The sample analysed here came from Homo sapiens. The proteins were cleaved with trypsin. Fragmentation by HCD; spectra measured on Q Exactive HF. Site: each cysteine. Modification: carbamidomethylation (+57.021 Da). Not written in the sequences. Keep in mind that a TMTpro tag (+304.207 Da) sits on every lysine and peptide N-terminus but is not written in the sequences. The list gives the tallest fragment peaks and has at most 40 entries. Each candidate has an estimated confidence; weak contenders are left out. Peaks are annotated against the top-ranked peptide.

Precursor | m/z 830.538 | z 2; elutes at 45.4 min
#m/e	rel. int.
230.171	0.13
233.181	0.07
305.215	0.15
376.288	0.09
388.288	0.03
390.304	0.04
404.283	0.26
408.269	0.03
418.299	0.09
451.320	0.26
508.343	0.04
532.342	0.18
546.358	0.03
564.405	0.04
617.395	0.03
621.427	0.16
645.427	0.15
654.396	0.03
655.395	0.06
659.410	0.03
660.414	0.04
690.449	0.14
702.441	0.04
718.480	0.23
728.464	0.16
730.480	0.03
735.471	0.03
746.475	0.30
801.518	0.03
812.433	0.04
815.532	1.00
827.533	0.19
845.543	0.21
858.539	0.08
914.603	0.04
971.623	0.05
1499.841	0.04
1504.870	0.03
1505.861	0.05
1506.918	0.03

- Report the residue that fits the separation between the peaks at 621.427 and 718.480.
  Gap of 97.053 observed, consistent with residue mass 97.053 for proline (P).

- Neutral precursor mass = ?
  Neutral mass: 1659.061 Da; formula: (m/z − 1.00728) × 2.

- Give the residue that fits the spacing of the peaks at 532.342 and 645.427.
  With a residue mass of 113.084, leucine or isoleucine (L/I) matches the gap of 113.085.

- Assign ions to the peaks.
  * 451.320 = y1 +K
* 564.405 = y2 +I
* 621.427 = y3 +G
* 718.480 = y4 +P
* 815.532 = y5 +P
* 408.269 = y5²⁺
* 914.603 = y6 +V
* 404.283 = b1 +V
* 532.342 = b2 +Q
* 645.427 = b3 +L
* 746.475 = b4 +T
* 845.543 = b5 +V
* 728.464 = b4-H2O
* 827.533 = b5-H2O
* 376.288 = a1
* 305.215 = tag ion

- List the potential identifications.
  {"VQLTVPPGIK": "99%"}

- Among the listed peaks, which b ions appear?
  b1, b2, b3, b4 and b5.

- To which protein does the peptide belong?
  Transport and Golgi organization protein 1 homolog (MIA3, Q5JRA6), residues 364 to 373.

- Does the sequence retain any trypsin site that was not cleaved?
  The peptide contains none.